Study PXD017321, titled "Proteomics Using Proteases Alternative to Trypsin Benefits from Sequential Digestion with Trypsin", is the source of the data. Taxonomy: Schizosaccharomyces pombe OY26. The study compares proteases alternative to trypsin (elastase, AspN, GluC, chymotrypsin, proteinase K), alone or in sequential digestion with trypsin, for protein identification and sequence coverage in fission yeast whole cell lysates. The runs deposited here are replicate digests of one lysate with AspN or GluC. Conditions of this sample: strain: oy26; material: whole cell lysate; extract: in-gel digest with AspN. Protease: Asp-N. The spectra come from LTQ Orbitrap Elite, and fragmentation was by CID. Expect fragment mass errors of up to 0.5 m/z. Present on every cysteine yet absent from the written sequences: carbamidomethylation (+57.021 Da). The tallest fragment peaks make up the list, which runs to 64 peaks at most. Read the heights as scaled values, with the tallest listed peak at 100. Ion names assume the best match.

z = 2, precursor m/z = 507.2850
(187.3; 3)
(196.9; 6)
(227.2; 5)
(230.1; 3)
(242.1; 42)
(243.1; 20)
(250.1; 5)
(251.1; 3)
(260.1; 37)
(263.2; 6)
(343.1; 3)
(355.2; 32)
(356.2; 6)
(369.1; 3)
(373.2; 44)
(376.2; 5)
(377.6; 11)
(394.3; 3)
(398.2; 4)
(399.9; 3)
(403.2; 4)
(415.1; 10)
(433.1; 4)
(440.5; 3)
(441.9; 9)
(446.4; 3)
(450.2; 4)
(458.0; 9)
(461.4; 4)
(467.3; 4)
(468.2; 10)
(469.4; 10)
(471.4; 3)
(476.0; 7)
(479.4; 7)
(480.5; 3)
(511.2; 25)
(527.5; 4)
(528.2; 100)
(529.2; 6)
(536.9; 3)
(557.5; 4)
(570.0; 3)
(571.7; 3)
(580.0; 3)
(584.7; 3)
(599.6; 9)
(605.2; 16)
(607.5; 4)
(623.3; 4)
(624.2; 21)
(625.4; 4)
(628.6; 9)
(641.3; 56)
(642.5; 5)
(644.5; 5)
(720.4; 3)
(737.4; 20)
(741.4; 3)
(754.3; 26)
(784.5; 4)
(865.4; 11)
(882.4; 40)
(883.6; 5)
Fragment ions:
m/z 260.1: y2 +QI
m/z 373.2: y3 +L
m/z 784.5: y7
m/z 230.1: b2 +DN
m/z 415.1: b4 +AN
m/z 528.2: b5 +I
m/z 641.3: b6 +L
m/z 754.3: b7 +L
m/z 882.4: b8 +Q
m/z 242.1: y2-H2O
m/z 355.2: y3-H2O
m/z 468.2: y4-H2O
m/z 511.2: b5-NH3
m/z 623.3: b6-H2O
m/z 624.2: b6-NH3
m/z 865.4: b8-NH3
m/z 529.2: b5 M+1
m/z 625.4: b6-NH3 M+1
Leading candidate: DNANILLQI, almost certain
PTMs: none; Error: +0.1 ppm; Matched intensity: 65%; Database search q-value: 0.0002; Observed mass: 1012.555 Da; Order not shown by the fragments: D1-N2, A3-N4